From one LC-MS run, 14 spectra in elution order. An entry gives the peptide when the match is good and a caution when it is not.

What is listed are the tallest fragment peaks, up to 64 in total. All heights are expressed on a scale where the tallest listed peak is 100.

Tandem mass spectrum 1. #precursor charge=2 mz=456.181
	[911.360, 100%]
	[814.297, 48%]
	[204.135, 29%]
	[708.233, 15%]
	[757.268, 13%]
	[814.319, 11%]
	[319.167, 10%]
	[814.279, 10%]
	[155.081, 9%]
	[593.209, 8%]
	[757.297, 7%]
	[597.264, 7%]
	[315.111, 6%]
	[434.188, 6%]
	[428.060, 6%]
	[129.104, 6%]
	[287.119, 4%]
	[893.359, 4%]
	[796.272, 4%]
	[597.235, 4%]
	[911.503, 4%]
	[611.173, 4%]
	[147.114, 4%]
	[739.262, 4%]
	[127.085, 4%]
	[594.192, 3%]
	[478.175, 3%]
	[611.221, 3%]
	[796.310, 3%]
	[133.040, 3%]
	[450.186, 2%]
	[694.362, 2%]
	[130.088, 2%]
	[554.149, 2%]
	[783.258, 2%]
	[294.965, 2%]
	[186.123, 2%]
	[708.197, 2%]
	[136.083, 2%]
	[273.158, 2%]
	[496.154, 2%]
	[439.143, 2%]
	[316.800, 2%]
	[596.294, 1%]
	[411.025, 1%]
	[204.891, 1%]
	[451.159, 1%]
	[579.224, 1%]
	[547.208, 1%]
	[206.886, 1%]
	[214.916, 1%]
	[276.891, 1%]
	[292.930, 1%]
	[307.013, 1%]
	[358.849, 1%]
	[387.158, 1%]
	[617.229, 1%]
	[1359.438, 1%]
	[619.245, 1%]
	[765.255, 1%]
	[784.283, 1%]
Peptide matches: not identified

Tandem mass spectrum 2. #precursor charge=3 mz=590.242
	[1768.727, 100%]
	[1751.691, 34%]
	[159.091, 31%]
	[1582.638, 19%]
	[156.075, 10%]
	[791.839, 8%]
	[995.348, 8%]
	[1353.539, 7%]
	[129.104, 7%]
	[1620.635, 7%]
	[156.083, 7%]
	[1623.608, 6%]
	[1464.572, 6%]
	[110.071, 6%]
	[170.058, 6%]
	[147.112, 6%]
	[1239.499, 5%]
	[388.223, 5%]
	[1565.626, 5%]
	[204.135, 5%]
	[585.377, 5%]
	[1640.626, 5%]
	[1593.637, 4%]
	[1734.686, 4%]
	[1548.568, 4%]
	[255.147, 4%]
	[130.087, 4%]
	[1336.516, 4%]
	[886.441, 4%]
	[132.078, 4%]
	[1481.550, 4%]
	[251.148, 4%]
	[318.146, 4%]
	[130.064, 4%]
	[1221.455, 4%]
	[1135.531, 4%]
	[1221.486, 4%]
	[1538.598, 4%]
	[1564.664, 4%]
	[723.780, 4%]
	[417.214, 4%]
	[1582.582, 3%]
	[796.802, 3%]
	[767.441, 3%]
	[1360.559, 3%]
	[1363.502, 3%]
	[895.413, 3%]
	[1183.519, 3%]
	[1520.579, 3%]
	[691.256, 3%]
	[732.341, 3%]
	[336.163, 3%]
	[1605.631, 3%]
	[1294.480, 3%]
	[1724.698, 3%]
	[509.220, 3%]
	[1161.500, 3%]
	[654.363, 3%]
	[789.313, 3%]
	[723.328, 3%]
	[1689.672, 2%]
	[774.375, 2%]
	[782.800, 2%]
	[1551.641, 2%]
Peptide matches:
1. WTQNPSQDQGNSPSGK, carrying a potassium ion in place of a proton (+37.956 Da) at an undetermined site, 90%
Ion assignments: 1768.727: precursor, 159.091: imm W, 1582.638: y15, 791.839: y15^2, 995.348: b8, 1353.539: y13, 1464.572: y14-NH3, 147.112: y1, 1239.499: y12, 388.223: y4, 1565.626: b14, 204.135: y2, 1548.568: b14-NH3, 130.087: y1-NH3, 1336.516: y13-NH3, 1221.486: y12-H2O, 1564.664: y15-H2O, 1363.502: b12-H2O, 1294.480: b11, 774.375: y8

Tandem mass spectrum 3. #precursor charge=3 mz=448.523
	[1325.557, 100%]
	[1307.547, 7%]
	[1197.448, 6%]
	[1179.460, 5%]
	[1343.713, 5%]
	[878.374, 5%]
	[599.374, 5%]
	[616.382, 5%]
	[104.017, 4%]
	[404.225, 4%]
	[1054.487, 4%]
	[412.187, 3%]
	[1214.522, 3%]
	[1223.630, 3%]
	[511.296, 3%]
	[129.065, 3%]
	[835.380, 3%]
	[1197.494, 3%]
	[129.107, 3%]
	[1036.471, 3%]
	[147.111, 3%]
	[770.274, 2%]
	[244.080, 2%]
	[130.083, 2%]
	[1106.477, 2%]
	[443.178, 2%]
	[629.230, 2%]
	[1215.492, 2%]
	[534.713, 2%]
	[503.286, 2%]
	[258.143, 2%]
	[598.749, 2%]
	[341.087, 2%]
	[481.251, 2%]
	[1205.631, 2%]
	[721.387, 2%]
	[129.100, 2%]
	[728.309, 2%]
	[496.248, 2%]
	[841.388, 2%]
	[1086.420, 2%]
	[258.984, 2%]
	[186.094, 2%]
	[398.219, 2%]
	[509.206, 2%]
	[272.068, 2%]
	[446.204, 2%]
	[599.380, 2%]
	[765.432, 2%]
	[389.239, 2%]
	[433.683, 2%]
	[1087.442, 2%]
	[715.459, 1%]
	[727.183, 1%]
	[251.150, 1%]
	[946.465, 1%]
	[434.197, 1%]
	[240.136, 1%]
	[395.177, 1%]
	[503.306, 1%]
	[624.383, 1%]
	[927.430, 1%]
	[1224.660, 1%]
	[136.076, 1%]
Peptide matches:
1. EC[Carbamidomethyl]C[Carbamidomethyl]EKPLLEK + a calcium ion in place of two protons (+37.947 Da) (site open), 90%
Ion assignments: 1197.448: b9, 1179.460: b9-H2O, 599.374: y5, 1054.487: y8, 1214.522: y9, 1197.494: y9-NH3, 1036.471: y8-H2O, 147.111: y1, 534.713: b8^2, 258.143: y2-H2O, 598.749: y9-H2O^2, 272.068: b2-H2O, 389.239: y3, 727.183: b5-H2O

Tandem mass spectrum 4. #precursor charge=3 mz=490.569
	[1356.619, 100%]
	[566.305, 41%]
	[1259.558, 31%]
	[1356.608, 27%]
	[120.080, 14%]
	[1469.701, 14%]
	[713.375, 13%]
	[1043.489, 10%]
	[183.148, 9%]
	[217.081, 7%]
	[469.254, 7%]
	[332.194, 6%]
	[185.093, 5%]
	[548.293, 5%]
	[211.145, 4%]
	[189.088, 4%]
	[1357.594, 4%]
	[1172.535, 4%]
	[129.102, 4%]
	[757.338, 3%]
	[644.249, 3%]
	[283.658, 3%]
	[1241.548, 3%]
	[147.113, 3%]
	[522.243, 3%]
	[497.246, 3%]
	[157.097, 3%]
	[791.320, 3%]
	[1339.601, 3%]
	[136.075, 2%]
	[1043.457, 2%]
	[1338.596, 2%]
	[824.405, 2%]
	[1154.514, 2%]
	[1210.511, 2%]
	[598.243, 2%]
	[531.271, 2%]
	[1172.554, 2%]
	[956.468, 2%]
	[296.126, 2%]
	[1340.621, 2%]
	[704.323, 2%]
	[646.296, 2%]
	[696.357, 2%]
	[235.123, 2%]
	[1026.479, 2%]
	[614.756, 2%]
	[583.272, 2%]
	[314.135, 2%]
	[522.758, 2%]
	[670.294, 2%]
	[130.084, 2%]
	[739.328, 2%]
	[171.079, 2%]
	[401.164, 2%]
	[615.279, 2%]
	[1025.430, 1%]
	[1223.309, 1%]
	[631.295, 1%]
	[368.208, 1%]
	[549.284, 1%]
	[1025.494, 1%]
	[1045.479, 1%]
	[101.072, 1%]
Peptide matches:
1. LPSESS[Formyl]QFPHGQK, 75%
2. LPSES[Formyl]SQFPHGQK, 10%
These differ only in where the modification sits.
Ion assignments, assuming the first: 1356.619: y12, 566.305: y5, 1259.558: y11, 120.080: imm F, 1469.701: precursor, 713.375: y6, 1043.489: y9, 183.148: a2, 217.081: internal SE, 469.254: y4, 332.194: y3, 185.093: internal PS, 211.145: b2, 189.088: internal SE-CO, 1172.535: y10, 129.102: y1-H2O, 757.338: b7, 283.658: y5^2, 1241.548: y11-H2O, 147.113: y1, 522.243: y9^2, 157.097: internal PS-CO, 1339.601: y12-NH3, 1338.596: y12-H2O, 824.405: y7-NH3, 1154.514: y10-H2O, 956.468: y8, 296.126: internal PSE-H2O, 696.357: y6-NH3, 1026.479: y9-NH3, 314.135: internal PSE, 670.294: y12-NH3^2, 130.084: y1-NH3, 739.328: b7-H2O, 401.164: internal PSES, 549.284: y5-NH3, 1025.494: y9-H2O, 101.072: imm Q

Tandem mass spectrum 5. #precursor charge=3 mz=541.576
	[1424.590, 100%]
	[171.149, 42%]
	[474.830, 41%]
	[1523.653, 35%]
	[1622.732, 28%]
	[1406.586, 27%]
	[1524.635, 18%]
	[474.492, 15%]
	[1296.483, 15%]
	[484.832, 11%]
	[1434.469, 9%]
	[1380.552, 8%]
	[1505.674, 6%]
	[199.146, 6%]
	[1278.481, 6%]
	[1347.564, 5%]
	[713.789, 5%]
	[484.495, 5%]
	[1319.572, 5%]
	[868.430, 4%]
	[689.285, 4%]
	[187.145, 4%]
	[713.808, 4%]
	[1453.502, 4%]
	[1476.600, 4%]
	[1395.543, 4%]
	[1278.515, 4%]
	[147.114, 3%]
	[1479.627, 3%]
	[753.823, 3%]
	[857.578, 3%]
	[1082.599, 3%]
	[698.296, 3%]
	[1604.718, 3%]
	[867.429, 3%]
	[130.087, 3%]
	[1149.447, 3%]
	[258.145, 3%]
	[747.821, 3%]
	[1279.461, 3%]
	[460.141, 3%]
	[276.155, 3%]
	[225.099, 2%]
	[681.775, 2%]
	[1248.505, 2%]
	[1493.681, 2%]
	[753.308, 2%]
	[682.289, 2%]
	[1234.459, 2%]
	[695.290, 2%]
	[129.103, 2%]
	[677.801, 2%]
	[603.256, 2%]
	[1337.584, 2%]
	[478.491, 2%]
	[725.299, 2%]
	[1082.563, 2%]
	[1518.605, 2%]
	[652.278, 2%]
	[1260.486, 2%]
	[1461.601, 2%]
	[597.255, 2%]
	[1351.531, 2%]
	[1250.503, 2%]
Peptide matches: no confident match

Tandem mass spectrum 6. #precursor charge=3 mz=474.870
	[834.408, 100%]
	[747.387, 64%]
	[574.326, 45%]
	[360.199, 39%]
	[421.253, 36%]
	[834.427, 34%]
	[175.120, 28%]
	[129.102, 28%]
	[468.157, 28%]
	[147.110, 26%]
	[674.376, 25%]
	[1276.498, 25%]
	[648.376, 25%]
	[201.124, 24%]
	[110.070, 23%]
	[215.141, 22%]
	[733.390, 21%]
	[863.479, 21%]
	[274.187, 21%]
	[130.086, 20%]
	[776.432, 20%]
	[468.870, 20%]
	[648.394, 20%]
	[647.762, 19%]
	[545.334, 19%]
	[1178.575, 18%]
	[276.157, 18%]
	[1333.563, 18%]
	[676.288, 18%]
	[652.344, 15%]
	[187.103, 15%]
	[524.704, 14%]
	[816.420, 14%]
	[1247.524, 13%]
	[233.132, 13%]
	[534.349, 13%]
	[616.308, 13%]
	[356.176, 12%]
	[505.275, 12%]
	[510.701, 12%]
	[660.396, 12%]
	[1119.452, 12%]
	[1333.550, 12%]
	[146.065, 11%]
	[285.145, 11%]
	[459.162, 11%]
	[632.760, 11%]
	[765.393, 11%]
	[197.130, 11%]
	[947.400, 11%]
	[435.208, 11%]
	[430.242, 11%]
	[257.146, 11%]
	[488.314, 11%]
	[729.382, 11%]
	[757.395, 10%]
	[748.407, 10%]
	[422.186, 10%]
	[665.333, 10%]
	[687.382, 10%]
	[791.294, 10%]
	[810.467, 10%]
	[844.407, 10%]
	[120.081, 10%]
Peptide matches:
1. ASHEEVEDLVEK plus a calcium ion in place of two protons (+37.947 Da), site not determined, 90%
Species: Pan troglodytes
Ion assignments: 129.102: y1-H2O, 468.157: b8^2, 147.110: y1, 1276.498: b11, 110.070: imm H, 130.086: y1-NH3, 468.870: precursor-H2O^3, 276.157: y2, 1333.563: y11-H2O, 676.288: y11^2, 524.704: b9^2, 1247.524: y10-NH3, 632.760: y10^2, 435.208: y7^2, 488.314: y4, 422.186: y10^3

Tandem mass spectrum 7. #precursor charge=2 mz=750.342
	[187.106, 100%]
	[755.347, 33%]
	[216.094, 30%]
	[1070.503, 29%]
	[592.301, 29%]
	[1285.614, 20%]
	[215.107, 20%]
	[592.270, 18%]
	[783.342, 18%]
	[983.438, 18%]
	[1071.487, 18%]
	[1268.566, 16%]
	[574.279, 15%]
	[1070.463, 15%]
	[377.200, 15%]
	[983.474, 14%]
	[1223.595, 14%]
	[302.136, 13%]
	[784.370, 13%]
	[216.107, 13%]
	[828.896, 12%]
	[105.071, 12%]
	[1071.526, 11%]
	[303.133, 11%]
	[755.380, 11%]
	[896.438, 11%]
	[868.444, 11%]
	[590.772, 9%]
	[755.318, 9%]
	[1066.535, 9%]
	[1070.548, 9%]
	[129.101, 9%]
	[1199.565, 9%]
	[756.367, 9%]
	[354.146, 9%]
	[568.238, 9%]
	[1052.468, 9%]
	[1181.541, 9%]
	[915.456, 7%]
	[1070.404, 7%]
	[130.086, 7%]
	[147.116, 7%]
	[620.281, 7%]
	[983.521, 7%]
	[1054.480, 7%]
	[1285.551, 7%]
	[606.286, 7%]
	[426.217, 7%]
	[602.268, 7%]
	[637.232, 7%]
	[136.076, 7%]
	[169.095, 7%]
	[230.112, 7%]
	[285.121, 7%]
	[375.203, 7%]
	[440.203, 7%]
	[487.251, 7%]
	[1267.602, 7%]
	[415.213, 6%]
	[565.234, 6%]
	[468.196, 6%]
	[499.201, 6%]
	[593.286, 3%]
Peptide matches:
1. DVSQSS[Formyl]IYSQTEK, 65%
2. DVSQSSIYS[Formyl]QTEK, 15%
These differ only in where the modification sits.
Ion assignments, assuming the first: 187.106: a2, 755.347: y6, 1070.503: y9, 592.301: y5, 1285.614: y11, 1268.566: y11-NH3, 574.279: y5-H2O, 377.200: y3, 983.474: y8, 302.136: b3, 303.133: internal SQS, 868.444: y7, 590.772: y10-H2O^2, 129.101: y1-H2O, 1181.541: y10-NH3, 130.086: y1-NH3, 426.217: y7-NH3^2, 136.076: imm Y, 285.121: internal SQS-H2O, 487.251: y4-H2O, 1267.602: y11-H2O

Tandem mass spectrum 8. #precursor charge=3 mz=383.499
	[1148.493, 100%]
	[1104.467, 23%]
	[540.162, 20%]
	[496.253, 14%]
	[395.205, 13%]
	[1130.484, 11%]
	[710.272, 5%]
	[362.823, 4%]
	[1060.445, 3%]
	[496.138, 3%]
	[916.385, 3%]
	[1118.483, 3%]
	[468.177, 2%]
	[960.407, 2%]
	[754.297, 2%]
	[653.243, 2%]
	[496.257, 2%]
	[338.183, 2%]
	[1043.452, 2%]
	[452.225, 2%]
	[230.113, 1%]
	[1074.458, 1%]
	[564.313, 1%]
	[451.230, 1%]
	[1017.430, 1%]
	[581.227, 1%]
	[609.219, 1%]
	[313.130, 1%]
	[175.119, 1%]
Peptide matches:
1. STTPDITGYR, carrying a potassium ion in place of a proton (+37.956 Da) at an undetermined site, 90%
Ion assignments: 1148.493: precursor, 540.162: b5, 496.253: y4, 395.205: y3, 960.407: y8, 754.297: b7, 653.243: b6, 338.183: y2, 1043.452: y9-H2O, 175.119: y1

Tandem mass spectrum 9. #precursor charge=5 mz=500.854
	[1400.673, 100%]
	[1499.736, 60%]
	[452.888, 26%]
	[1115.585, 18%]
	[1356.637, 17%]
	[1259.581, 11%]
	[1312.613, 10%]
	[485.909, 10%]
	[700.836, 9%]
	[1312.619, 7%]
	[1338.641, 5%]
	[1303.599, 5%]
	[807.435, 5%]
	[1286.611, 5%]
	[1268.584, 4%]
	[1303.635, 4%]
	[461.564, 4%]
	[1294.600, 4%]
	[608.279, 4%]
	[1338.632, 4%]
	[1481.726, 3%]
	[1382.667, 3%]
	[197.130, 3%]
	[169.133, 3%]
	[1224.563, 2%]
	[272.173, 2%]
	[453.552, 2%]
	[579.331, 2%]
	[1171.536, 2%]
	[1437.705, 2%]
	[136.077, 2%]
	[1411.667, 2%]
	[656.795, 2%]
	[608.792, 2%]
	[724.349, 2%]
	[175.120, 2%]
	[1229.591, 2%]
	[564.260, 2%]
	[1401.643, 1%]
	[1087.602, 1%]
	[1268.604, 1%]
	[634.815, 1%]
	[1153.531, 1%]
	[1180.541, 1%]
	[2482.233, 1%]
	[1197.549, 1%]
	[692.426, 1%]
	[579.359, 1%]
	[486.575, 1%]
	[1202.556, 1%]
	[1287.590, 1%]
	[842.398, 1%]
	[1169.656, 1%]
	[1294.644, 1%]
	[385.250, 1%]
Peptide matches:
1. HRPRPYPPNVGEEIQIGHIPR with a calcium ion in place of two protons (+37.947 Da); the site is not settled, 90%
Species: Pan troglodytes
Ion assignments: 1499.736: y13, 1115.585: b9, 807.435: b6, 1286.611: y11, 1481.726: y13-H2O, 272.173: y2, 579.331: y5, 136.077: imm Y, 175.120: y1, 1229.591: y10, 1268.604: y11-H2O, 634.815: y11-H2O^2, 692.426: y6, 385.250: y3

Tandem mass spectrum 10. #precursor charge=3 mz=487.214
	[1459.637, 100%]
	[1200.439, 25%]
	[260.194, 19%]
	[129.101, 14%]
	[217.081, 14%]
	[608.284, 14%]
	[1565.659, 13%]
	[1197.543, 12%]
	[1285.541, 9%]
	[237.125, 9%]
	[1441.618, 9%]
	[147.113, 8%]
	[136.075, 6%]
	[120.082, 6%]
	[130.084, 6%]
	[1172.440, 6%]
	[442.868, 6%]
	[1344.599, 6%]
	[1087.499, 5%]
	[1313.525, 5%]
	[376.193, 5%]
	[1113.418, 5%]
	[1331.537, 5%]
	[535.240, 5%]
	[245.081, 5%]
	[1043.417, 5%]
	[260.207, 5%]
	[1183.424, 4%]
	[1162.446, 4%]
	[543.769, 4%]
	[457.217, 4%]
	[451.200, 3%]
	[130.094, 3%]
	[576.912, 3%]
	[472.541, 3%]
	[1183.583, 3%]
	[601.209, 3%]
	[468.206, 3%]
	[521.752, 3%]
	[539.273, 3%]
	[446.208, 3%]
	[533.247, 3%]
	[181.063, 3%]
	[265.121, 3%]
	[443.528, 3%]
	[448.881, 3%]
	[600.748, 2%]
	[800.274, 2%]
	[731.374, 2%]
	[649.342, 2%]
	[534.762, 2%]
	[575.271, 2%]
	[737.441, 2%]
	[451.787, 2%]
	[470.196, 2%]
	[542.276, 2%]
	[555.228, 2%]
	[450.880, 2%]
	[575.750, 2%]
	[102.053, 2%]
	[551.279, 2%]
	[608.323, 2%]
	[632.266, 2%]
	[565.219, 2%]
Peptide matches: no reliable match

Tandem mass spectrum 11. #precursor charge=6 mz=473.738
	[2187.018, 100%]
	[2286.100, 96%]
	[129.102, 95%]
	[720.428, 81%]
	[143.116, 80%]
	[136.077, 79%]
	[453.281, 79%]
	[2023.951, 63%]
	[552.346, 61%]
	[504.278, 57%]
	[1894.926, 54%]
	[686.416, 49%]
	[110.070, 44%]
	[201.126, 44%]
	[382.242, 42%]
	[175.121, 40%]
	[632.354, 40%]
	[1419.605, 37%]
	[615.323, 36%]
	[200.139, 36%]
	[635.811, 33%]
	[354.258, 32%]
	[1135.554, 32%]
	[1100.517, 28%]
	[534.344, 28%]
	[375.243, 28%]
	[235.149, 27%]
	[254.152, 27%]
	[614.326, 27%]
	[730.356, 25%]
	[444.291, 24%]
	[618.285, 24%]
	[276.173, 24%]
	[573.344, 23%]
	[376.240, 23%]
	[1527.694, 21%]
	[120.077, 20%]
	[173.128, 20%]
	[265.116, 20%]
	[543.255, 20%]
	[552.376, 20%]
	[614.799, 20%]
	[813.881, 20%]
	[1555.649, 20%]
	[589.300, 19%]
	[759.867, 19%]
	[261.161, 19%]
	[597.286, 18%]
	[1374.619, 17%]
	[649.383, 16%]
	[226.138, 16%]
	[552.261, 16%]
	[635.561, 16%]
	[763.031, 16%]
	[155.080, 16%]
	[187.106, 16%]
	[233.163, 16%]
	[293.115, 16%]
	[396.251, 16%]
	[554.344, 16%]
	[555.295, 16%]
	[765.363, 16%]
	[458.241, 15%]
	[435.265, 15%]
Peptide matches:
1. GLKPGVVYEGQLISIQQYGHQEVTR and a calcium ion in place of two protons (+37.947 Da), position not fixed by the fragments, 35%
Ion assignments: 2187.018: y18, 2286.100: y19, 143.116: a2, 136.077: imm Y, 453.281: b5, 2023.951: y17, 552.346: b6, 1894.926: y16, 110.070: imm H, 175.121: y1, 534.344: b6-H2O, 254.152: internal PGV, 435.265: b5-H2O

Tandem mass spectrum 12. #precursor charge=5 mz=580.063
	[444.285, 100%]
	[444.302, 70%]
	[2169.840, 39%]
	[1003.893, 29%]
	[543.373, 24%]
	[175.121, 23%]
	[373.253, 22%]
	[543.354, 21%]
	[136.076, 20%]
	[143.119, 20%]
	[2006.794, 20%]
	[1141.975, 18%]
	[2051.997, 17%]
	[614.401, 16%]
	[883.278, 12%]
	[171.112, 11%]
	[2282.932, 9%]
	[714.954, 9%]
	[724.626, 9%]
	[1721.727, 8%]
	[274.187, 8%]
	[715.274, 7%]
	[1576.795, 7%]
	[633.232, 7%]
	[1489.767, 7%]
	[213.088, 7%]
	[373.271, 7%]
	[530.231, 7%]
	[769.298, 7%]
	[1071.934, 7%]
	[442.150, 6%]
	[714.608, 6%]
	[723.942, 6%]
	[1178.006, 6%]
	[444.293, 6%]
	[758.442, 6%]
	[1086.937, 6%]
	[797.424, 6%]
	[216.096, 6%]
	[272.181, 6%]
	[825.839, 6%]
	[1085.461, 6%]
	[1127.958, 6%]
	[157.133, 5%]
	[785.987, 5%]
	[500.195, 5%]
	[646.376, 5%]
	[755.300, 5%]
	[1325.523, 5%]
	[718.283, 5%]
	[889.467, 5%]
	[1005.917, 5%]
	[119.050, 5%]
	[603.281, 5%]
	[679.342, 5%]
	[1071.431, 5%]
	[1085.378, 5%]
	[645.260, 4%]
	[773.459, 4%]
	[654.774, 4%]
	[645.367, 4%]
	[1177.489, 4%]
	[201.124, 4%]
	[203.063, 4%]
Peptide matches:
1. SQQSSDPDPNC[Carbamidomethyl]VDRPVEGYLAVAVVR with a calcium ion in place of two protons (+37.947 Da) (unlocalised), 40%
Ion assignments: 2169.840: b19, 1003.893: b18^2, 175.121: y1, 373.253: y3, 543.354: y5, 136.076: imm Y, 2006.794: b18, 1141.975: b20^2, 614.401: y6, 883.278: b8, 2282.932: b20, 274.187: y2, 444.293: y4, 216.096: b2, 272.181: y5^2, 1177.489: b21^2

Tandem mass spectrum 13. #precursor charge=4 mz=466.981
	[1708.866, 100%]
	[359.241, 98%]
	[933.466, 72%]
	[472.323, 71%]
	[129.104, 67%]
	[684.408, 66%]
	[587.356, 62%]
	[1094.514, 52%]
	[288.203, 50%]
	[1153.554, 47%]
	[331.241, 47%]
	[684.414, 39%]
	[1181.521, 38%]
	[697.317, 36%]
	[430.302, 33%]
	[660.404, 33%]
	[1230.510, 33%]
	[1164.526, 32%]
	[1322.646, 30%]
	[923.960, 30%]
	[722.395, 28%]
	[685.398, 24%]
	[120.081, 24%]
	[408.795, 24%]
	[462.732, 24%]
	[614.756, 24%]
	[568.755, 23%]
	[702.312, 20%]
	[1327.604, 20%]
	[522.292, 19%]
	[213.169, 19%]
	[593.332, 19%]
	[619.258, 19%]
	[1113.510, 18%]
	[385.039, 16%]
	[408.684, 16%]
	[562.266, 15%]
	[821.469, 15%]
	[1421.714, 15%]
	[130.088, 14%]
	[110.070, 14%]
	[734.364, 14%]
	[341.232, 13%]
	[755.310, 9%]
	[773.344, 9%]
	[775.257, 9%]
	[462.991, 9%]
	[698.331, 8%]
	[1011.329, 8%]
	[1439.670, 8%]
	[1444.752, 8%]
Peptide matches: no reliable match

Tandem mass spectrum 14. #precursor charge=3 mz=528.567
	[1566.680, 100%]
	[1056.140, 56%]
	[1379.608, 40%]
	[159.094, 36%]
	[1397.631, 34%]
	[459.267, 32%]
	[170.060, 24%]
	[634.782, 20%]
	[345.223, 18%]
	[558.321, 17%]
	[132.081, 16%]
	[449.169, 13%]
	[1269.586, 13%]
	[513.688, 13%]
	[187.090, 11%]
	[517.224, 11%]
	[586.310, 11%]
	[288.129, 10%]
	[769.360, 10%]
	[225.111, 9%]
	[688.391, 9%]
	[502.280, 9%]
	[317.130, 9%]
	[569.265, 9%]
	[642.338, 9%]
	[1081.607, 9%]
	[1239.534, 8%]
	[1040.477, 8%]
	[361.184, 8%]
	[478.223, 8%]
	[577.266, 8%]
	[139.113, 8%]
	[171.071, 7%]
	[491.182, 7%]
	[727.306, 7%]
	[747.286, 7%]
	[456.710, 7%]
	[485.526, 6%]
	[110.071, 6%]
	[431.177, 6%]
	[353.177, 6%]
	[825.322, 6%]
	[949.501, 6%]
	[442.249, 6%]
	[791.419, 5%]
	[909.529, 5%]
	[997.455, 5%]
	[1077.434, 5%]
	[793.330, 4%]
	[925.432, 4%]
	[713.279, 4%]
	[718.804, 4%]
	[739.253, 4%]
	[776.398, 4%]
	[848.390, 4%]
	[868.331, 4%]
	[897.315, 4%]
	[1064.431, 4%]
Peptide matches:
1. WEDILSDEVNVAR with a calcium ion in place of two protons (+37.947 Da); the site is not settled, 90%
Ion assignments: 1379.608: y12-H2O, 159.094: imm W, 1397.631: y12, 459.267: y4, 634.782: y11^2, 345.223: y3, 288.129: a2, 1040.477: y9, 442.249: y4-NH3, 897.315: b7

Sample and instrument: Species in the dataset: Pan troglodytes and Pongo pygmaeus. The sample: material: seminal plasma. Proteins were cut into peptides with trypsin. For these measurements the instrument was Orbitrap Fusion.